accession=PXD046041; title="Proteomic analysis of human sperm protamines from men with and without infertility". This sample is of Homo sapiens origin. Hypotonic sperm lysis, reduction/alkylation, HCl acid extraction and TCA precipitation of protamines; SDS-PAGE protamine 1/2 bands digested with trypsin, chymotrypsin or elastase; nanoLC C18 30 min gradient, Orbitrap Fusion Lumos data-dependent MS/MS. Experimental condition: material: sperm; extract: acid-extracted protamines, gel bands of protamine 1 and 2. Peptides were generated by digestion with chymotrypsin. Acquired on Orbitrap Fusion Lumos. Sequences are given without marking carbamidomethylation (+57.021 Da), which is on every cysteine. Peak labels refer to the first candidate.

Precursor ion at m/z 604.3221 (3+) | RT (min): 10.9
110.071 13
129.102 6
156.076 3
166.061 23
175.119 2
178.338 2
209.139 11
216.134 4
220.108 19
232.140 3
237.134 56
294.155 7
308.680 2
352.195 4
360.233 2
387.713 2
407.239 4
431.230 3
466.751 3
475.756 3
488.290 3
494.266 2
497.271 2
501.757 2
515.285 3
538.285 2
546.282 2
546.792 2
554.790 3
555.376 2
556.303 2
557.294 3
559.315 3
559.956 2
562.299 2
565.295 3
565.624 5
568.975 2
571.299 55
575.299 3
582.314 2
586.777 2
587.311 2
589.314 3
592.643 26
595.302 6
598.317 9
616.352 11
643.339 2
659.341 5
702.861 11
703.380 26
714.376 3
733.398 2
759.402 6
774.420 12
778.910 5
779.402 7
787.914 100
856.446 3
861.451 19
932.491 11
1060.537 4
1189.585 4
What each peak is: 175.119 y1 | 232.140 y2 | 360.233 y3 | 488.290 y4 | 616.352 y6 | 308.680 y6²⁺ | 703.380 y7 | 352.195 y7²⁺ | 774.420 y8 | 387.713 y8²⁺ | 861.451 y9 | 431.230 y9²⁺ | 932.491 y10 | 466.751 y10²⁺ | 1060.537 y11 | 1189.585 y12 | 595.302 y12²⁺ | 659.341 y13²⁺ | 702.861 y14²⁺ | 759.402 y15²⁺ | 787.914 y16²⁺ | 856.446 y17²⁺ | 571.299 y17³⁺ | 237.134 b2 | 294.155 b3 | 407.239 b4 | 494.266 b5 | 475.756 b9²⁺ | 554.790 b11²⁺ | 586.777 y12-NH3²⁺ | 778.910 y16-H2O²⁺ | 779.402 y16-NH3²⁺ | 733.398 b7-H2O | 546.282 b11-NH3²⁺ | 209.139 a2 | 216.134 internal SK | 110.071 imm. H
Likeliest peptide: VHGLSKEQASASGAQKGR
How sure: 99%
Close rivals: none found
Monoisotopic mass: 1809.9446 Da; Share of listed intensity explained: 76%; Source protein: Semenogelin-2 (SEMG2, Q02383); Neutral mass: 1809.944 Da